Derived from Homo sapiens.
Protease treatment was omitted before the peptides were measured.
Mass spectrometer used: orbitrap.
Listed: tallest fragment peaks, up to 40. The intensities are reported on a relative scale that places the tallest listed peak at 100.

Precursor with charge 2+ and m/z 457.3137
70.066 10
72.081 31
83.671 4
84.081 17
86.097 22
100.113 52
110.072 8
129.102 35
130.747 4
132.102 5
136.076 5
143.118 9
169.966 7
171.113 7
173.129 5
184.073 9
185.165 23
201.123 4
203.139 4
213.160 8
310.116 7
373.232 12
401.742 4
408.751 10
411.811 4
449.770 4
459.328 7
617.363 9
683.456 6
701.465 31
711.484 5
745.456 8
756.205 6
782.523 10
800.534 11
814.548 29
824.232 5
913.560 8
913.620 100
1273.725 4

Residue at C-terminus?
Leucine or isoleucine, written L/I.

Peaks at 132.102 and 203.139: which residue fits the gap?
The residue matching the gap of 71.037 is alanine (A), residue mass 71.037.

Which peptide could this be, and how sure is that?
VLNKKKAL
ID confidence: confident

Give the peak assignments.
72.081 [V immonium]; 84.081 [K-NH3 immonium]; 86.097 [L/I immonium]; 132.102 [y1]; 185.165 [a2]; 203.139 [y2]; 213.160 [b2]; 459.328 [y4]; 701.465 [y6]; 711.484 [b6]; 782.523 [b7]; 814.548 [y7]; 913.620 [prec]

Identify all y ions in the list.
y1, y2, y4, y6 and y7.

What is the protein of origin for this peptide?
Histone deacetylase 4 (HDAC4, P56524), residues 179 to 186.